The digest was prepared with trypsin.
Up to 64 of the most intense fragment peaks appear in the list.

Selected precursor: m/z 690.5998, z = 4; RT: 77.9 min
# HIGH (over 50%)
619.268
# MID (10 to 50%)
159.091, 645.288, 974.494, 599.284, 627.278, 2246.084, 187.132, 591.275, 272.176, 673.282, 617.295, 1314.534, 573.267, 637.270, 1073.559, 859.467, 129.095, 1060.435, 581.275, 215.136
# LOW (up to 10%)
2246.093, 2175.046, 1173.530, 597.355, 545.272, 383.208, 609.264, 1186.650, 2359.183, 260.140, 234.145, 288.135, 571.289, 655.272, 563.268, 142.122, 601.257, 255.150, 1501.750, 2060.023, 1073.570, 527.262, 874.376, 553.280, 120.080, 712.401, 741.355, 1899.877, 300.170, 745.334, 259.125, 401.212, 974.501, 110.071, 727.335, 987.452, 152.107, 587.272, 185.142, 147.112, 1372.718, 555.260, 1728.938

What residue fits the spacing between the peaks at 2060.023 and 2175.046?
The two peaks differ by 115.023; this matches aspartate (D), residue mass 115.027.

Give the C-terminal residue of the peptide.
K, lysine.

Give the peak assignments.
110.071  immonium H
120.080  immonium F
147.112  y1
159.091  immonium W
215.136  b2
234.145  y2
383.208  b3-H2O
401.212  b3
571.289  b10-H2O(2+)
712.401  y6
859.467  y7
974.494  y8
1073.559  y9
1186.650  y10
1372.718  y12
1501.750  y13
1728.938  y15
2060.023  y18
2175.046  y19
2246.084  y20
2359.183  y21

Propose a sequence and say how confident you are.
LTWLADTDDKVEADLVDFDHLISK
Assignment confidence: almost certain

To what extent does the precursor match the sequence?
Since the calculated m/z is 690.5998, the error works out to 0.0 ppm.

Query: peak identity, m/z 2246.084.
m/z: 2246.084 | Ion: y20 | Description: the last 20 residues (ADTDDKVEADLVDFDHLISK), charge 1+

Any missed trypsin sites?
The sequence shows 1: after K10.

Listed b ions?
b2 and b3.